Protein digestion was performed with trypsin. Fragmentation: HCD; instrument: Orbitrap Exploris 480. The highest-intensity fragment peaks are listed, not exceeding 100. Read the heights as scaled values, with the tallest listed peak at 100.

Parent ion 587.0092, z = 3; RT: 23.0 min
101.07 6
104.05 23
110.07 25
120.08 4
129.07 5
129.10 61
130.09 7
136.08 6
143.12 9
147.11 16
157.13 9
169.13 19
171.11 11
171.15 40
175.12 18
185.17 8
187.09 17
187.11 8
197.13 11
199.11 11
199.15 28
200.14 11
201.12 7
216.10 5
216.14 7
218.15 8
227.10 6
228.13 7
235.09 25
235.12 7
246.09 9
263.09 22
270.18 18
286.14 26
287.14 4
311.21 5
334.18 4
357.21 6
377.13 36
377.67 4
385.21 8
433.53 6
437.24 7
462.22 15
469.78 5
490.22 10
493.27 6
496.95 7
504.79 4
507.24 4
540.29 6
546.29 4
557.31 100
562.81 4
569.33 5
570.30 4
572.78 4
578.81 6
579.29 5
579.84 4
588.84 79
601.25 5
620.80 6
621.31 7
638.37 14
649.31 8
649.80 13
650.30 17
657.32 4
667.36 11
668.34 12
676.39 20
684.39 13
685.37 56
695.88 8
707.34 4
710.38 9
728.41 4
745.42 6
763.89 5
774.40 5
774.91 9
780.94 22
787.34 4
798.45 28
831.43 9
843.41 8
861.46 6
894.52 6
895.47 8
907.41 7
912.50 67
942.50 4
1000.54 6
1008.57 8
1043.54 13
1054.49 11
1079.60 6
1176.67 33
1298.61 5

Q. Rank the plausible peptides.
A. VVAVDVPAGGPLPHFRK (near certain, 99%)

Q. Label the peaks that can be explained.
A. y11^2 588.84 | y1-H2O 129.10 | a2 171.15 | y11 1176.67 | b16-NH3^2 798.45 | b2 199.15 | int AVD 286.14 | imm(H) 110.07 | y15^2 780.94 | b3 270.18 | y1 147.11 | y12^2 638.37 | y5 684.39 | y5-NH3 667.36 | int VAVD 385.21 | y9 1008.57 | y13^2 695.88 | y1-NH3 130.09 | y7 894.52 | y14^2 745.42 | y10 1079.60 | y4-H2O 569.33 | y5-NH3^2 334.18 | y9^2 504.79 | imm(F) 120.08

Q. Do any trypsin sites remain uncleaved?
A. 1, namely after R16.